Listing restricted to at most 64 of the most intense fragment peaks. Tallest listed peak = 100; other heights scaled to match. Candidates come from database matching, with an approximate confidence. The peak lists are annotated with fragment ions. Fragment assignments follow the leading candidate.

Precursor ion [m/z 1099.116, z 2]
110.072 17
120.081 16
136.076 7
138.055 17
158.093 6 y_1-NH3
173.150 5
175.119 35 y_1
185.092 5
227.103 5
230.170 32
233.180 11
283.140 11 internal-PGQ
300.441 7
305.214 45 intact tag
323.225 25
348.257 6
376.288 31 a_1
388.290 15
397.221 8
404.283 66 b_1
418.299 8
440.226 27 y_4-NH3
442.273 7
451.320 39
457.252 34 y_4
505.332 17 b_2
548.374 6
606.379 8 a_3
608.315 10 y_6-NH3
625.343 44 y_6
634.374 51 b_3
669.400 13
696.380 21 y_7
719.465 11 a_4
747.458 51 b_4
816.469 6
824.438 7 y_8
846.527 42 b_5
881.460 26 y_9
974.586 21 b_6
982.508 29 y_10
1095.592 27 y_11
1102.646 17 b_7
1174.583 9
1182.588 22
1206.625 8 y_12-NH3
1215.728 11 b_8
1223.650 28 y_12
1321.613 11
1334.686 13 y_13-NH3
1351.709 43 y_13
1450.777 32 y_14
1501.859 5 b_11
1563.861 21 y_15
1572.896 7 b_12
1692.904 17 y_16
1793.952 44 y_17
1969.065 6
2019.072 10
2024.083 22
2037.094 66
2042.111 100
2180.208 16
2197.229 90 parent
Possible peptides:
1. [TMTpro]-VTELVQQLTGQAPAPGQR | high, 99%
Modifications: a TMTpro tag on the N-terminus | Molecular formula: C89[13C]7H162N26[15N]2O30 | Monoisotopic mass: 2196.2187 Da | Explained intensity: 65% | Bonds covered: 14 of 17 | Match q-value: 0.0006 | From protein: Ubiquitin-like modifier-activating enzyme 7 (UBA7, P41226) | Location: 971-988 | Protein's organism: Homo sapiens | Observed mass: 2196.217 Da

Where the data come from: Taxon: Homo sapiens. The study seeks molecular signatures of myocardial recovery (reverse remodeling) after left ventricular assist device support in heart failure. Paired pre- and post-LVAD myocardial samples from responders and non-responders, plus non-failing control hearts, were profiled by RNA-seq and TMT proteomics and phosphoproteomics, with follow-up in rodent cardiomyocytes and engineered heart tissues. Digested with trypsin. Acquisition was done on Q Exactive HF-X. These are deconvoluted peaks, so an ion of higher charge, the precursor included, can appear at its 1+ m/z.